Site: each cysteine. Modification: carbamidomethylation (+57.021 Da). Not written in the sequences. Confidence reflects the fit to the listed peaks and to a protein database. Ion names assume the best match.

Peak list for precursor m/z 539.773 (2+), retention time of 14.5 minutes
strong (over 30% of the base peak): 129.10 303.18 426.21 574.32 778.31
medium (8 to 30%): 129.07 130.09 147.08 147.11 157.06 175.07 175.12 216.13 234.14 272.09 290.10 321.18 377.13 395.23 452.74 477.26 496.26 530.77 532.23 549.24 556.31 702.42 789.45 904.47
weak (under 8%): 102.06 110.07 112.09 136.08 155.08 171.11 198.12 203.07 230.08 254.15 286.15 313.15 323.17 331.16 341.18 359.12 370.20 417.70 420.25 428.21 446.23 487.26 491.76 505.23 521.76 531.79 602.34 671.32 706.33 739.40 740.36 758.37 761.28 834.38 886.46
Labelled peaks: 147.11 [y1 +K]; 234.14 [y2 +S]; 321.18 [y3 +S]; 420.25 [y4 +V]; 477.26 [y5 +G]; 574.32 [y6 +P]; 702.42 [y7 +K]; 789.45 [y8 +S]; 395.23 [y8 2+]; 904.47 [y9 +D]; 452.74 [y9 2+]; 496.26 [y10 2+ +S]; 175.07 [b2 +SS]; 290.10 [b3 +D]; 377.13 [b4 +S]; 505.23 [b5 +K]; 758.37 [b8 +PGV]; 129.10 [y1-H2O]; 130.09 [y1-NH3]; 216.13 [y2-H2O]; 556.31 [y6-H2O]; 886.46 [y9-H2O]; 157.06 [b2-H2O]; 272.09 [b3-H2O]; 359.12 [b4-H2O]; 740.36 [b8-H2O]; 147.08 [a2]; 530.77 [p-H2O 2+]; 155.08 [internal PG]; 203.07 [internal SD]; 254.15 [internal PGV]; 313.15 [internal DSK-H2O]; 331.16 [internal DSK]; 341.18 [internal PGVS]; 428.21 [internal DSKP]
First choice: SSDSKPGVSSK
Confidence: very high
Modified residues: none
Explained intensity: 65%
Backbone bonds with an ion: 10 of 10
Protein: FMR1-interacting protein NUFIP2 (NUFIP2, Q7Z417)
Neutral mass: 1077.531 Da

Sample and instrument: organism=Homo sapiens. Sample conditions: material: cell line; strain: SKOV3IP1. The digestion used trypsin. Fragmentation by HCD.